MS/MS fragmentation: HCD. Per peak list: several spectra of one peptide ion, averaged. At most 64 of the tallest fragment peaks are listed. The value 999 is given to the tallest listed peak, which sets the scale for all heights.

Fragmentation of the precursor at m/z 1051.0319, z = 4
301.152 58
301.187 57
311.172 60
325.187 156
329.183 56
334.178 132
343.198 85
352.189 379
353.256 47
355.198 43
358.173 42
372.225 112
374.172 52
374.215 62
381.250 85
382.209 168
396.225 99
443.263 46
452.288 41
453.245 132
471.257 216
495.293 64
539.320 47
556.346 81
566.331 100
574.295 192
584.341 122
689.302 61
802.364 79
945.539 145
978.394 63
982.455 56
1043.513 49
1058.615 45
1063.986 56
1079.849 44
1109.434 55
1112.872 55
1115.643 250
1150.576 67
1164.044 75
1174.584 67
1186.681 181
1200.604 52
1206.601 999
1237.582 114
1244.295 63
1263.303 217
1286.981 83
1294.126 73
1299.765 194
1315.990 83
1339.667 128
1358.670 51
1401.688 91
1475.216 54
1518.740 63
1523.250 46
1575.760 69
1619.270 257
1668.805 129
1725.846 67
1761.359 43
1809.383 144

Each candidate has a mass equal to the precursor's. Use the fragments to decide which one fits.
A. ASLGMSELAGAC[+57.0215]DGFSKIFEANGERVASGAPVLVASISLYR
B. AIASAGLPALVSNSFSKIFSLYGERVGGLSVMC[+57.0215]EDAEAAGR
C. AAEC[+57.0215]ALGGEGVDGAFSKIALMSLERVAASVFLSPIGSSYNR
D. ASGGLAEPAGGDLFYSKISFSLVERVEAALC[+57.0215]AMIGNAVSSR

Answer: B

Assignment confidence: high
Fragment annotation: 301.152 (internal-VSN); 325.187 (b4-H2O); 329.183 (internal-SAGL); 334.178 (internal-LYG); 343.198 (b4); 374.215 (y4); 381.250 (internal-PALV); 396.225 (b5-H2O); 443.263 (a6); 453.245 (b6-H2O); 471.257 (b6); 556.346 (a7); 566.331 (b7-H2O); 574.295 (y6); 584.341 (b7); 802.364 (y16-H2O²⁺); 978.394 (y9); 982.455 (y19²⁺); 1063.986 (y20²⁺); 1079.849 (y30³⁺); 1109.434 (y10); 1112.872 (y31³⁺); 1150.576 (y32³⁺); 1164.044 (y22²⁺); 1206.601 (y34³⁺); 1237.582 (y23²⁺); 1244.295 (y35³⁺); 1263.303 (y36³⁺); 1286.981 (y37³⁺); 1294.126 (y24²⁺); 1315.990 (y38³⁺); 1339.667 (y39³⁺); 1401.688 (y26²⁺); 1475.216 (y27²⁺); 1518.740 (y28²⁺); 1575.760 (y29²⁺); 1619.270 (y30²⁺); 1668.805 (y31²⁺); 1809.383 (y34²⁺)